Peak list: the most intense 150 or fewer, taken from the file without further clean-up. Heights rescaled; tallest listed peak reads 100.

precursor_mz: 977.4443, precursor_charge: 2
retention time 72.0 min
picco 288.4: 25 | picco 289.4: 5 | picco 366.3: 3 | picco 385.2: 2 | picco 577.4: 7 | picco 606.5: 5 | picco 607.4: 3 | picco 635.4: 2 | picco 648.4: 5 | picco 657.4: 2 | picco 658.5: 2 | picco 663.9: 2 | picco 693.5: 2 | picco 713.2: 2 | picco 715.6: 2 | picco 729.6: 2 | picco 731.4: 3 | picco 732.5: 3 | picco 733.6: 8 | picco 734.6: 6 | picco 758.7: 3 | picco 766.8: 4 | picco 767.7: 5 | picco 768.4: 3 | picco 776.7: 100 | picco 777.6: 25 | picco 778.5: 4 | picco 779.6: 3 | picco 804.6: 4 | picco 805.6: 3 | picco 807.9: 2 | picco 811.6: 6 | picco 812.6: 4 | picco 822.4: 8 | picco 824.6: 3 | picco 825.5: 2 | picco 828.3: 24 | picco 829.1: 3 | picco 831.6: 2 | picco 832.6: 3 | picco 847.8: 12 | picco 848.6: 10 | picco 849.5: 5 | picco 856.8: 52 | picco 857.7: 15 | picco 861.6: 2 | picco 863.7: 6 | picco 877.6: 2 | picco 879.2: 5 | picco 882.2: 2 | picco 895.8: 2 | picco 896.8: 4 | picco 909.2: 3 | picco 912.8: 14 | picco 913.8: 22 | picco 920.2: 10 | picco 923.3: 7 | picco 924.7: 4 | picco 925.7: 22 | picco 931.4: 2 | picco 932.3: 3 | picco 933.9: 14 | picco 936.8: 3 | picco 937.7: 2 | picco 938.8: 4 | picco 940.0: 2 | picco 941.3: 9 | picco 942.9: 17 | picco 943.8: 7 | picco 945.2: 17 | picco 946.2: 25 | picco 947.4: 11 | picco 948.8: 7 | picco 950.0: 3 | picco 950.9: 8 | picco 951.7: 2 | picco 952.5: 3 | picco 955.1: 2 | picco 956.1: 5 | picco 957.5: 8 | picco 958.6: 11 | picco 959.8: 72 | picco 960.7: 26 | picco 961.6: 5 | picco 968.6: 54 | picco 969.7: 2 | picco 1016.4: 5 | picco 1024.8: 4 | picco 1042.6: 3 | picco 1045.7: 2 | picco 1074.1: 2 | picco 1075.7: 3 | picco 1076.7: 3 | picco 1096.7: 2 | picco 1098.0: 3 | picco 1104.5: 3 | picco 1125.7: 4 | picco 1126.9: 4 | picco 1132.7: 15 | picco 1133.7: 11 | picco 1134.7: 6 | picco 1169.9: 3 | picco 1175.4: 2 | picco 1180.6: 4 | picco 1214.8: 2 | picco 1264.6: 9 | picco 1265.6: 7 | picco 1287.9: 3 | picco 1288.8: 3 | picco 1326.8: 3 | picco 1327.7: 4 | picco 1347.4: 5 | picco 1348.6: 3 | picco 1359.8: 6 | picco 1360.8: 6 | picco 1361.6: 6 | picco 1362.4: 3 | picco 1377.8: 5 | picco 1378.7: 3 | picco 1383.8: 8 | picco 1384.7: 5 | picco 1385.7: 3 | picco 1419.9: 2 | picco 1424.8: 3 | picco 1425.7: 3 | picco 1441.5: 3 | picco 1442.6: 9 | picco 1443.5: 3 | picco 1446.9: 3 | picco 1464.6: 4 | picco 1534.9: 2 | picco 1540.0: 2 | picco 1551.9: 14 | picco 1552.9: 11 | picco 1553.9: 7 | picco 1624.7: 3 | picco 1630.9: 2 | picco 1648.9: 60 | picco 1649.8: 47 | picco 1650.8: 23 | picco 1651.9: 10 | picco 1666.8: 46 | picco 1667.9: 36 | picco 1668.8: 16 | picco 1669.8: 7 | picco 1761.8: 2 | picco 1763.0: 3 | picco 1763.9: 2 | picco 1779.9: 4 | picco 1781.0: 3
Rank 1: EIC(cam)PAGH(cam)GYTYASSDIR - high, 90%
Mods: carbamidomethylation on C3 and carbamidomethylation on H7
Chemical formula: C83H124N24O29S
Mass error: +2.7 ppm
Intensity explained: 42%
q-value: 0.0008
Source protein: Latent-transforming growth factor beta-binding protein 2 (LTBP2, Q14767)
Organism: Homo sapiens
Residues the ladder does not order: E1-I2, P4-A5, S13-D15
Labelled peaks: 288.4 y2, 577.4 y5, 648.4 y6, 811.6 y7, 1075.7 y9, 1132.7 y10, 1326.8 y11, 1383.8 y12, 1551.9 y14, 856.8 y15 2+, 822.4 b7, 1042.6 b9, 1377.8 b12, 1666.8 b15, 1779.9 b16, 385.2 b3-H2O, 804.6 b7-H2O, 861.6 b8-H2O, 1125.7 b10-H2O, 1288.8 b11-H2O, 1648.9 b15-H2O, 776.7 y14 2+ or b14 2+, 968.6 precursor-H2O 2+, 812.6 y7 isotope, 1133.7 y10 isotope, 1378.7 b12 isotope, 1384.7 y12 isotope, 1552.9 y14 isotope, 1649.8 b15-H2O isotope, 1667.9 b15 isotope, 1781.0 b16 isotope

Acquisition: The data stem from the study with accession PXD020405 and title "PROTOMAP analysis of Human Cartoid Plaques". The sample analysed here came from Homo sapiens. Recorded for this sample: material: carotid atherosclerotic plaque tissue; clinical group: carotid atherosclerosis; method: SDS-PAGE in-gel tryptic digest, label-free LC-MS/MS; fraction: gel band 1. Proteolytic enzyme: trypsin. Fragmented by CID. The fragment scans are low resolution (about ±0.5 m/z).